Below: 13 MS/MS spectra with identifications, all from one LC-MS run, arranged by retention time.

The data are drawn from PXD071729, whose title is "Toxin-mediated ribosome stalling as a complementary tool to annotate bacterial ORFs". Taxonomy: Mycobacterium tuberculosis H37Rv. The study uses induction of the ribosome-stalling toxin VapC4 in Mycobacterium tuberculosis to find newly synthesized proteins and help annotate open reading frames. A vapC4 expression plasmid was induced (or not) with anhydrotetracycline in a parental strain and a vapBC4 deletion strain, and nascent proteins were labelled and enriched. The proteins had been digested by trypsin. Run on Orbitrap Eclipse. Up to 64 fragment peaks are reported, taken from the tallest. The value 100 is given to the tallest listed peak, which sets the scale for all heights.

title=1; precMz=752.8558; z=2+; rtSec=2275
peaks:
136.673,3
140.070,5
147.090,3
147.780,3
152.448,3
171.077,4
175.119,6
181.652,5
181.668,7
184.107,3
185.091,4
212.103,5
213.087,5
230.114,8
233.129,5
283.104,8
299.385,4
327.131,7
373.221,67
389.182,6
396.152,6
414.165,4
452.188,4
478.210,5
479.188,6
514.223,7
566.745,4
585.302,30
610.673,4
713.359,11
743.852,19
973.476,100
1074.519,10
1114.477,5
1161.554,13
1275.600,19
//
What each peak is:
y1+ +R: 175.119
y3+ +PT: 373.221
y5+ +PD: 585.302
y6+ +Q: 713.359
y8+ +PY: 973.476
y9+ +T: 1074.519
y10+ +S: 1161.554
y11+ +N: 1275.600
b2+ +QT: 230.114
b2-H2O+: 212.103
b2-NH3+: 213.087
b3-NH3+: 327.131
b4-NH3+: 414.165
b5-H2O+: 514.223
b10-H2O+: 1114.477
p-H2O++: 743.852
PYQ internal: 389.182
What it could be:
1. QTNSTPYQPDPTR, 99%
PTMs: none
Calculated mass: 1503.6954 Da
Mass error: +1.1 ppm
Bonds covered: 8 of 12
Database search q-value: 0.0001

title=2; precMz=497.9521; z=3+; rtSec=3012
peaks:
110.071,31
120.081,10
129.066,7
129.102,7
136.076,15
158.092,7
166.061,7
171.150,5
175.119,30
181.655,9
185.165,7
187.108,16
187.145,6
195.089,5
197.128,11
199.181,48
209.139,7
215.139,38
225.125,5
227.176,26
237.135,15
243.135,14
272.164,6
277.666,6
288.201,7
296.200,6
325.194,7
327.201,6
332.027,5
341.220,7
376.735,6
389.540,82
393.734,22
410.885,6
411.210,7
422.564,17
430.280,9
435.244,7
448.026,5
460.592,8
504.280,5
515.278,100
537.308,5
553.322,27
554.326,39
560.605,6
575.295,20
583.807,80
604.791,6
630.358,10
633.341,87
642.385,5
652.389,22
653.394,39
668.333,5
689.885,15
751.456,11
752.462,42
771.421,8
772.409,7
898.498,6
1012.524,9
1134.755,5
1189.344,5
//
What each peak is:
y1+ +R: 175.119
y4+ +ALA: 430.280
y6+ +AE: 630.358
y7++ +R: 393.734
y10++ +GAD: 515.278
y11++ +H: 583.807
y11+++: 389.540
y12++ +V: 633.341
y12+++: 422.564
y13++ +I: 689.885
b2+ +LI: 227.176
y1-NH3+: 158.092
y10-NH3+: 1012.524
y11-NH3++: 575.295
a2+: 199.181
GA internal: 129.066
HG internal: 195.089
VH-CO internal: 209.139
VH internal: 237.135
Imm-H: 110.071
What it could be:
1. LIVHGADRAEALAR, 99%
PTMs: none
Calculated mass: 1490.8318 Da
Mass error: +1.8 ppm
Bonds covered: 8 of 13
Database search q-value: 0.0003

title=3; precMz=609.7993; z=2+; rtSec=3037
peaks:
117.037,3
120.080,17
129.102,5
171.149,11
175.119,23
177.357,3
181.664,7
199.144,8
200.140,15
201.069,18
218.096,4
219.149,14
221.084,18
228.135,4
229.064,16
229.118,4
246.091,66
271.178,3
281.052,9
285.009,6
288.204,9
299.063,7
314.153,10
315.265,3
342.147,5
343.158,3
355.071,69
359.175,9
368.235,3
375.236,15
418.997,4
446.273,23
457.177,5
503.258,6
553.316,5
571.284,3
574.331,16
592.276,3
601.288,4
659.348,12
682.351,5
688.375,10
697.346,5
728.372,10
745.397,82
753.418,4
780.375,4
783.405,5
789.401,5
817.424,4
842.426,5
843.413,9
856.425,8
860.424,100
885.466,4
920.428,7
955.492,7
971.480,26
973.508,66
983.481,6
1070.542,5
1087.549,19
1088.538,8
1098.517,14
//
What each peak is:
y1+ +R: 175.119
y2+ +I: 288.204
y3+ +S: 375.236
y4+ +A: 446.273
y5+ +Q: 574.331
y6+ +N: 688.375
y7+ +G: 745.397
y8+ +D: 860.424
y9+ +L: 973.508
y10+ +N: 1087.549
b2+ +MN: 246.091
b3+ +L: 359.175
y2-NH3+: 271.178
y7-NH3+: 728.372
y9-H2O+: 955.492
b2-NH3+: 229.064
b3-NH3+: 342.147
b4-NH3+: 457.177
a2+: 218.096
p-NH3++: 601.288
NL-CO internal: 200.140
NL internal: 228.135
LD internal: 229.118
What it could be:
1. MNLDGNQASIR, 99%
PTMs: none
Calculated mass: 1217.5823 Da
Mass error: +1.5 ppm
Bonds covered: 10 of 10
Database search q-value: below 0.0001

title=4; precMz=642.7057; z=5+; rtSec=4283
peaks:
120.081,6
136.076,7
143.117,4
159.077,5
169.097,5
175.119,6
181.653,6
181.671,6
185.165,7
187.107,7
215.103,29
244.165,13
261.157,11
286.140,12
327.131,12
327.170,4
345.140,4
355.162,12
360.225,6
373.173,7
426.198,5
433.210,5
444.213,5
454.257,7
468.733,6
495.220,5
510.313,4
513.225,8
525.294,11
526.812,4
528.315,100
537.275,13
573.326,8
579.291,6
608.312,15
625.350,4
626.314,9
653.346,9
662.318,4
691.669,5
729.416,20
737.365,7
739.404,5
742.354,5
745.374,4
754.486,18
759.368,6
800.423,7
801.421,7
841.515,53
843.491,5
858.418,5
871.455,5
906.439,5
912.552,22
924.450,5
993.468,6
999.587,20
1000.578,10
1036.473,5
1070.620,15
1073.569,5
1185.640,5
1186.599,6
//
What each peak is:
y1+ +R: 175.119
y4+ +AHA: 454.257
y5+ +A: 525.294
y6+ +Q: 653.346
y7+ +F: 800.423
y8+ +A: 871.455
y19+++: 662.318
y20++ +S: 1036.473
b5+: 537.275
b6+ +A: 608.312
b7+ +E: 737.365
b8++ +Q: 433.210
b9++ +A: 468.733
Imm-F: 120.081
What it could be:
1. HTIGQAEQAAMSAQAFHQGESSAAFQAAHAR, 90%
PTMs: none
Calculated mass: 3208.4857 Da
Mass error: +2.0 ppm
Bonds covered: 13 of 30
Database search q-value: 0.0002
Likely co-fragmented peptide: VDASASLIPAVNK/2 at m/z 642.86, with b2+ 215.103, y2+ 261.157, b3+ 286.140, y3+ 360.225, b4+ 373.173, b5+ 444.213, y5+ 528.315, y7+ 754.486, y8+ 841.515, y9+ 912.552, y10+ 999.587, y11+ 1070.620

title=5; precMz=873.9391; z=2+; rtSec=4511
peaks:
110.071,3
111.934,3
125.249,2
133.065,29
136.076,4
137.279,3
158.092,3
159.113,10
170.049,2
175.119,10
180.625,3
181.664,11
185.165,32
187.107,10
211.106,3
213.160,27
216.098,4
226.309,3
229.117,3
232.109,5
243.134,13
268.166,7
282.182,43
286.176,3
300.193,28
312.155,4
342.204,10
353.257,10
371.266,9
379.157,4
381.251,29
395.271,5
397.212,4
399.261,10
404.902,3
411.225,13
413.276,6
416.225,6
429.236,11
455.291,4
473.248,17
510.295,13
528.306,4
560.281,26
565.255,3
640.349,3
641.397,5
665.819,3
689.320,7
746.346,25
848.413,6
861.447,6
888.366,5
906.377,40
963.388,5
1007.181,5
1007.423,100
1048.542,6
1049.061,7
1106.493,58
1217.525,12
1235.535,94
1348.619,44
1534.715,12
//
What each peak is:
y1+ +R: 175.119
y4+ +PSG: 416.225
y5+ +G: 473.248
y6+ +S: 560.281
y7+ +E: 689.320
y8+ +G: 746.346
y9+ +C[Carbamidomethyl]: 906.377
y10+ +T: 1007.423
y11+ +V: 1106.493
y12+ +E: 1235.535
y13+ +I: 1348.619
y15+ +SV: 1534.715
b2+ +LV: 213.160
b3+ +S: 300.193
b4+ +V: 399.261
y1-NH3+: 158.092
y9-H2O+: 888.366
y12-H2O+: 1217.525
b3-H2O+: 282.182
b4-H2O+: 381.251
a2+: 185.165
a4+: 371.266
VS-CO internal: 159.113
VS internal: 187.107
EV internal: 229.117
IE internal: 243.134
VSV-H2O internal: 268.166
VSV internal: 286.176
VIE internal: 342.204
SVIE internal: 429.236
What it could be:
1. LVSVIEVTC[Carbamidomethyl]GESGPSGR, 99%
PTMs: carbamidomethylation on C9
Calculated mass: 1745.8618 Da
Mass error: +1.1 ppm
Bonds covered: 13 of 16
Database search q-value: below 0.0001

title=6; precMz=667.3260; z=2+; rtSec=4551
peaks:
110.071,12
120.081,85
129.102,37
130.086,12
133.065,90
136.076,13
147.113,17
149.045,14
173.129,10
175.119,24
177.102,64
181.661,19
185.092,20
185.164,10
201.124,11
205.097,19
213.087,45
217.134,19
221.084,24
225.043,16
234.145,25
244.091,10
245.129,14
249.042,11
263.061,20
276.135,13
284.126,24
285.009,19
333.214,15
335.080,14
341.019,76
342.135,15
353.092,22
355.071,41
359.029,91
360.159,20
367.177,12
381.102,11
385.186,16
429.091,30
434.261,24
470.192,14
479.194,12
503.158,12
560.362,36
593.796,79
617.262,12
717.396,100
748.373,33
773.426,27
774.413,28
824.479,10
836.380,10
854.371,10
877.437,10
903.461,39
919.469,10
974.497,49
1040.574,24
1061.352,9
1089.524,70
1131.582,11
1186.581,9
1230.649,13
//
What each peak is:
y1+ +K: 147.113
y2+ +S: 234.145
y3+ +V: 333.214
y4+ +T: 434.261
y6+ +PW: 717.396
y8+ +GE: 903.461
y9+ +A: 974.497
y10+ +D: 1089.524
y11+ +P: 1186.581
y11++: 593.796
b2+ +FP: 245.129
b3+ +D: 360.159
b6+ +AGE: 617.262
y1-H2O+: 129.102
y1-NH3+: 130.086
a2+: 217.134
PDA internal: 284.126
PWT-H2O internal: 367.177
PWT internal: 385.186
PDAGE internal: 470.192
Imm-F: 120.081
What it could be:
1. FPDAGEPWTVSK, 99%
PTMs: none
Calculated mass: 1332.6350 Da
Mass error: +1.8 ppm
Bonds covered: 9 of 11
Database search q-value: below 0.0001

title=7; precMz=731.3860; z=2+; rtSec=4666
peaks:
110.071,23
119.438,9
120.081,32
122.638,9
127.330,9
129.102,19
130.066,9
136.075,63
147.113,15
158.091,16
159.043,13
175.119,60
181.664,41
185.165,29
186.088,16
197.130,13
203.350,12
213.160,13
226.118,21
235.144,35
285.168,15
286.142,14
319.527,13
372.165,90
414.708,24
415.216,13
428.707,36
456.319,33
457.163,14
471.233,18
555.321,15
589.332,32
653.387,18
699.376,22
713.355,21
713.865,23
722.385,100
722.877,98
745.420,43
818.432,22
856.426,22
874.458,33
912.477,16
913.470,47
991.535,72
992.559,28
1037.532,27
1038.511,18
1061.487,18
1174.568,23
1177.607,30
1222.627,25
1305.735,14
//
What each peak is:
y1+ +R: 175.119
y8+: 991.535
y10+ +GE: 1177.607
b2+ +QR: 285.168
b4+ +GE: 471.233
b9+: 1061.487
b10+ +L: 1174.568
y1-NH3+: 158.091
p-H2O++: 722.385
p-NH3++: 722.877
Imm-F: 120.081
What it could be:
1. QRGEPVSC[Carbamidomethyl]FLLR, 90%
PTMs: carbamidomethylation on C8
Calculated mass: 1460.7558 Da
Mass error: +1.1 ppm
Bonds covered: 5 of 11
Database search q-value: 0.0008

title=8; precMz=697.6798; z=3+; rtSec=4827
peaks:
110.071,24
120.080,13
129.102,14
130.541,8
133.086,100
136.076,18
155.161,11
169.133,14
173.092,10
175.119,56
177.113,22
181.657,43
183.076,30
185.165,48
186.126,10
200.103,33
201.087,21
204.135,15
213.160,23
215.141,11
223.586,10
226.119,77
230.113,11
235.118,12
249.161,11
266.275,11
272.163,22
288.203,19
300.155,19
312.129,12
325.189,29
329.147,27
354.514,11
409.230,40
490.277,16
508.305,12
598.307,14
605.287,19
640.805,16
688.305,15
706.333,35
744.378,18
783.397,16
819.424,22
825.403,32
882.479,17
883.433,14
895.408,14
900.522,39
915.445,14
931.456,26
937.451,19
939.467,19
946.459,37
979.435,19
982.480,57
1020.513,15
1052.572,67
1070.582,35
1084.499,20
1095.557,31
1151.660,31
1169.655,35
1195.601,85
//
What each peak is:
y1+ +R: 175.119
y3+ +PH: 409.230
y4+ +V: 508.305
y10+: 1195.601
y10++: 598.307
y14++: 825.403
y16++ +EL: 946.459
b2+ +AQ: 200.103
b3+ +E: 329.147
b5+ +LY: 605.287
y16-H2O++: 937.451
b2-NH3+: 183.076
PAG internal: 226.119
PAGEFW internal: 688.305
Imm-H: 110.071
Imm-F: 120.080
Imm-Y: 136.076
What it could be:
1. AQELYGPHPAGEFWVPHR, 90%
PTMs: none
Calculated mass: 2090.0122 Da
Mass error: +2.5 ppm
Bonds covered: 8 of 17
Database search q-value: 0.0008

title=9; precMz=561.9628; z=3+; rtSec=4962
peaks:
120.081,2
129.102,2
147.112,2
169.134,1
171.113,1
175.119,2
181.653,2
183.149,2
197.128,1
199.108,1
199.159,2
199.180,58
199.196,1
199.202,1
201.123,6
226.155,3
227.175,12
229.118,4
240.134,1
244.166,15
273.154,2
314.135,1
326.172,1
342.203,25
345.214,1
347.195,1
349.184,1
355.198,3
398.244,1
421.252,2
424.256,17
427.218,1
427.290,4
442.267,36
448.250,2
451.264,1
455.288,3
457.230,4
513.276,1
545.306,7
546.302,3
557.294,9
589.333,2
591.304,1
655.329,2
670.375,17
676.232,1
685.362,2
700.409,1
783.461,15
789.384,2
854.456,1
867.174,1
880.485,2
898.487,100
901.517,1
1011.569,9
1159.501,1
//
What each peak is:
y1+ +R: 175.119
y3+ +SS: 349.184
y4+ +V: 448.250
y5+ +P: 545.306
y5++: 273.154
y7+ +DE: 789.384
b2+ +GL: 171.113
b4+ +HL: 421.252
b6+ +YT: 685.362
What it could be:
1. GLHLYTPLDEPVSSR, 90%
PTMs: none
Calculated mass: 1682.8628 Da
Mass error: +2.2 ppm
Bonds covered: 8 of 14
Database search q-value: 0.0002

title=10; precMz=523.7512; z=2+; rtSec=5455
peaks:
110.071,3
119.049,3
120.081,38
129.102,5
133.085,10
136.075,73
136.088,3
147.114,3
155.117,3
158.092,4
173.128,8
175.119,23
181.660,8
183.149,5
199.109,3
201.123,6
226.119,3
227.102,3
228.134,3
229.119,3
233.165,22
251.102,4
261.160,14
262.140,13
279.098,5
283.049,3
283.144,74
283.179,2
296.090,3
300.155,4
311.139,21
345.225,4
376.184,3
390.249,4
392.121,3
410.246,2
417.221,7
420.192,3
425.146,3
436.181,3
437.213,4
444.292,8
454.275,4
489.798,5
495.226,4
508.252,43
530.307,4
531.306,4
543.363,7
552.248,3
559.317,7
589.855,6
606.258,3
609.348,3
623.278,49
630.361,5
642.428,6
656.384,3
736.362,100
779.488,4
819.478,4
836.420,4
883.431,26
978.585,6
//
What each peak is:
y1+ +R: 175.119
y3+ +FD: 437.213
y4+ +A: 508.252
y5+ +D: 623.278
y6+ +L: 736.362
y7+ +F: 883.431
b2+ +YF: 311.139
y1-NH3+: 158.092
y3-NH3+: 420.192
a2+: 283.144
LD-CO internal: 201.123
LD internal: 229.119
FL-CO internal: 233.165
FL internal: 261.160
LDA internal: 300.155
FLD internal: 376.184
Imm-F: 120.081
Imm-Y: 136.075
What it could be:
1. YFLDAFDR, 99%
PTMs: none
Calculated mass: 1045.4869 Da
Mass error: +0.9 ppm
Bonds covered: 6 of 7
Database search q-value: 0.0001

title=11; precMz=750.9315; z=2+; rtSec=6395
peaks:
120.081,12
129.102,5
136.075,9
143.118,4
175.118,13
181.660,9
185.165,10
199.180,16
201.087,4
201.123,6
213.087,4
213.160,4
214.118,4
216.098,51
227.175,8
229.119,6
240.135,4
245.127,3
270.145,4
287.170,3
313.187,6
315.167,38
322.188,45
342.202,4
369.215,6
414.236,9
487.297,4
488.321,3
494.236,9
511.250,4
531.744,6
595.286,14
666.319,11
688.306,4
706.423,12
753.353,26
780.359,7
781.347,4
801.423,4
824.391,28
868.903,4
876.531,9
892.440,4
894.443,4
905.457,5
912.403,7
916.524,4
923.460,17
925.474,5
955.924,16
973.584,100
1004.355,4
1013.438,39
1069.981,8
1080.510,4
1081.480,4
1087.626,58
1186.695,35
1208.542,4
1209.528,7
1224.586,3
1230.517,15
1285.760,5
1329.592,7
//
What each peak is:
y1+ +R: 175.118
y4+ +LIS: 488.321
y6+ +FA: 706.423
y8+ +GI: 876.531
y9+ +P: 973.584
y9++: 487.297
y10+ +N: 1087.626
y11+ +V: 1186.695
y12+ +V: 1285.760
b2+ +TN: 216.098
b3+ +V: 315.167
b4+ +V: 414.236
y2-NH3+: 245.127
b5-NH3+: 511.250
b9-NH3+: 925.474
a3+: 287.170
LI-CO internal: 199.180
IS internal: 201.123
NV internal: 214.118
LI internal: 227.175
NVV internal: 313.187
Imm-F: 120.081
What it could be:
1. TNVVNPGIFALISR, 99%
PTMs: none
Calculated mass: 1499.8460 Da
Mass error: +1.6 ppm
Bonds covered: 8 of 13
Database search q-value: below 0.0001

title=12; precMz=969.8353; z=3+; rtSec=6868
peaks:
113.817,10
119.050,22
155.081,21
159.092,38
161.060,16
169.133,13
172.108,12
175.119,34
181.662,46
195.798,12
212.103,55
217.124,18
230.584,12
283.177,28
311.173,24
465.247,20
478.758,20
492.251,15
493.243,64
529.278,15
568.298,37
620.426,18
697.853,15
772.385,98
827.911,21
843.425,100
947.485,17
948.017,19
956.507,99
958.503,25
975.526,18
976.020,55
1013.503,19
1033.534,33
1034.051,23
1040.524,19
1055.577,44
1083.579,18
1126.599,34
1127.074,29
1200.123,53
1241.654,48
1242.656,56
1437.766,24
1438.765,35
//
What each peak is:
y1+ +R: 175.119
y5+: 568.298
y7+ +GF: 772.385
y9+ +LA: 956.507
y9++: 478.758
y10+ +V: 1055.577
y11+ +W: 1241.654
y13+ +PV: 1437.766
y19++: 975.526
b8+: 843.425
b5-H2O+: 492.251
b5-NH3+: 493.243
a2+: 172.108
GP internal: 155.081
PN internal: 212.103
PNV internal: 311.173
Imm-W: 159.092
y11+ isotope: 1242.656
y13+ isotope: 1438.765
What it could be:
1. QAPNVFSVDGPVTTGPVWVLAGFGAQHR, 90%
PTMs: none
Calculated mass: 2906.4828 Da
Mass error: +0.5 ppm
Bonds covered: 9 of 27
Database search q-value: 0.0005

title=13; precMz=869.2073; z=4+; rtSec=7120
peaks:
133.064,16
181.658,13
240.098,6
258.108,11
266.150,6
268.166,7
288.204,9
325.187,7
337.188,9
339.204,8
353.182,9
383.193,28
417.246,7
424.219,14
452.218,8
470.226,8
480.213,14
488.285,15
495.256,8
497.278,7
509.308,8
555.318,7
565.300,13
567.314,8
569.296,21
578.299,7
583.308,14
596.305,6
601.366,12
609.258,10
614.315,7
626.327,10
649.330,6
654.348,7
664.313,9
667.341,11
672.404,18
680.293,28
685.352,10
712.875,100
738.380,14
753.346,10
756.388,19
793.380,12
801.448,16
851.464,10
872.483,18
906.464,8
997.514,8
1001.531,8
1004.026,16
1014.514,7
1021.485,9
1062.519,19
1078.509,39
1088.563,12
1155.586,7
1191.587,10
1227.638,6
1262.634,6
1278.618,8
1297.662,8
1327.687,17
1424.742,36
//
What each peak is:
y2+ +LR: 288.204
y3+ +E: 417.246
y4+ +A: 488.285
y5+ +L: 601.366
y6+ +A: 672.404
y7+ +E: 801.448
y8+ +A: 872.483
y9+ +E: 1001.531
y10+ +S: 1088.563
y13+ +PAA: 1327.687
y14+ +P: 1424.742
y14++: 712.875
y20++: 1004.026
b3+ +AVP: 268.166
b4+ +A: 339.204
b6+ +GI: 509.308
PPA internal: 266.150
VPAG internal: 325.187
PPAA internal: 337.188
PGLD internal: 383.193
PPAAS internal: 424.219
PGLDS internal: 470.226
PAGILD internal: 567.314
PGLDSL internal: 583.308
What it could be:
1. AVPAGILDTLTDTGAAPGLDSLPPAASEAEALAELR, 90%
PTMs: none
Calculated mass: 3472.7937 Da
Mass error: +1.8 ppm
Bonds covered: 15 of 35
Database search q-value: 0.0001